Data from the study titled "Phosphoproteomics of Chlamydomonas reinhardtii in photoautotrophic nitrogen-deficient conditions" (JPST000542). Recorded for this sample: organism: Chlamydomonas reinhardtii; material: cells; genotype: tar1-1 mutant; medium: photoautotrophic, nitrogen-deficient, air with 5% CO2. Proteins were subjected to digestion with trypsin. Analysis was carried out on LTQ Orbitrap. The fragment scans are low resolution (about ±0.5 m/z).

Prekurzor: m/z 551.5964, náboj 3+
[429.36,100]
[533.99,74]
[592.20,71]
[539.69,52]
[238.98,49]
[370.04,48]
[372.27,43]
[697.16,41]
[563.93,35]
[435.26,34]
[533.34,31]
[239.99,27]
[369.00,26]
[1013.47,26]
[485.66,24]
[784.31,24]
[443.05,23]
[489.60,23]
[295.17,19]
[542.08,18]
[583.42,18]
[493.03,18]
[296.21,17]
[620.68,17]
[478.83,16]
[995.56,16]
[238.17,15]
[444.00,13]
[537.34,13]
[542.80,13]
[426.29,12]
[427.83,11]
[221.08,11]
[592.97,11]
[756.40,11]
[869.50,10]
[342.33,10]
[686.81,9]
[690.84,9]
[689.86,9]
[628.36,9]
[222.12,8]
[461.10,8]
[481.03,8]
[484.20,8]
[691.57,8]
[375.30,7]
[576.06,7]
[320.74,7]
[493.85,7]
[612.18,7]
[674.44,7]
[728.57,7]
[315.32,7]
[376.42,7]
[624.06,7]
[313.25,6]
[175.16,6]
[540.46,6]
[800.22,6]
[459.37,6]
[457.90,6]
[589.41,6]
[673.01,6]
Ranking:
- QLGGSGQQLSGLGGAS[Phospho]R (99%)
PTMs: phosphorylation on S16; Chemical formula: C63H110N23O27P; Intensity explained: 34%; Bonds covered: 10 of 16; Measured neutral mass: 1651.767 Da; Order not shown by the fragments: Q1-S5, G6-Q7, A15-S16
Ion assignments: 175.16 (y1+); 320.74 (y6++); 372.27 (y4-H3PO4+); 426.29 (b9-H2O++ or b5-NH3+); 435.26 (b9++); 443.05 (b5+); 478.83 (b10++); 563.93 (b12++); 583.42 (b13-H2O++); 592.20 (b13++); 620.68 (b14++); 628.36 (b7+); 690.84 (b16-H3PO4++); 697.16 (y7+); 756.40 (b8+); 784.31 (y8+); 869.50 (b9+); 1013.47 (b11+)